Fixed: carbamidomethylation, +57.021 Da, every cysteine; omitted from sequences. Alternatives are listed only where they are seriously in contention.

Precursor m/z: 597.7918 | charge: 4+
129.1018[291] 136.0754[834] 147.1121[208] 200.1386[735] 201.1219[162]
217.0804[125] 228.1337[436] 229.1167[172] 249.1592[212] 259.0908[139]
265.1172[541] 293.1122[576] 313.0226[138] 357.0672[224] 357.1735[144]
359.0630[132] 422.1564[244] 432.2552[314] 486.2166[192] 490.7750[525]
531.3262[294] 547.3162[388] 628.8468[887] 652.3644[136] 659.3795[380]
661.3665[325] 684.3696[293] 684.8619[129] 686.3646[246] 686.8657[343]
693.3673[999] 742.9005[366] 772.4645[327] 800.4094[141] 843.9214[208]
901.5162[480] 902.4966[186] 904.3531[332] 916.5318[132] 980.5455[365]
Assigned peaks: 693.3673 is y11^2, 628.8468 is y10^2, 136.0754 is immonium Y, 200.1386 is a2, 293.1122 is internal EY, 265.1172 is internal EY-CO, 490.7750 is y8^2, 228.1337 is b2, 547.3162 is y9^2, 742.9005 is y12^2, 980.5455 is y8, 904.3531 is b8, 661.3665 is y11-CH4SO^2, 684.3696 is y11-H2O^2, 129.1018 is y1-H2O, 843.9214 is y14^2, 147.1121 is y1, 486.2166 is b4, 229.1167 is internal VE, 201.1219 is internal IS, 357.1735 is b3, 800.4094 is y13^2, 259.0908 is internal EE, 684.8619 is y11-NH3^2, 217.0804 is internal TD
First choice: NIEETDSDVEYISETKIM[Oxidation]KK - 0.99
Mods: oxidation on M18
Matched intensity: 72%
Bond coverage: 11 of 19
Protein: MORC family CW-type zinc finger protein 1 (MORC1, Q86VD1)
Species: Homo sapiens
Stretches of unproven order: N1-I2, T5-D6, S13-K19

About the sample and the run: Species sampled: Homo sapiens. Digestion: trypsin. Method used for fragmentation: HCD.